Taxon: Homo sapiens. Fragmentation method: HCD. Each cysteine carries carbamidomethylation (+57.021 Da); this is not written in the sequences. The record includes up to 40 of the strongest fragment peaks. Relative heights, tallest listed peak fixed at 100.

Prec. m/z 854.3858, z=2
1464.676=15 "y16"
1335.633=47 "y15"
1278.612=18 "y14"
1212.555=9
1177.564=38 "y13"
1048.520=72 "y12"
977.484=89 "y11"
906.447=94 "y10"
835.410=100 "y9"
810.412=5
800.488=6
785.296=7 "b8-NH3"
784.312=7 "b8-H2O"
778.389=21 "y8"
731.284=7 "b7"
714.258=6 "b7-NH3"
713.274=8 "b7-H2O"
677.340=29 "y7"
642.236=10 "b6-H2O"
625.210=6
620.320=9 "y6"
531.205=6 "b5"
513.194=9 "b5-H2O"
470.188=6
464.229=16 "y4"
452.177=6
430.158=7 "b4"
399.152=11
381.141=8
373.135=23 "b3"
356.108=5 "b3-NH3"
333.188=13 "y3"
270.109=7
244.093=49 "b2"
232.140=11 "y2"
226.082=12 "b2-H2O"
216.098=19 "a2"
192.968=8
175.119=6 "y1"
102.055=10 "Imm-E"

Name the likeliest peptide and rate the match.
NEEGTEAAAGTGGVMTGR
Assignment confidence: 99%
Could also be: nothing close

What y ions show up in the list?
y1, y2, y3, y4, y6, y7, y8, y9, y10, y11, y12, y13, y14, y15 and y16.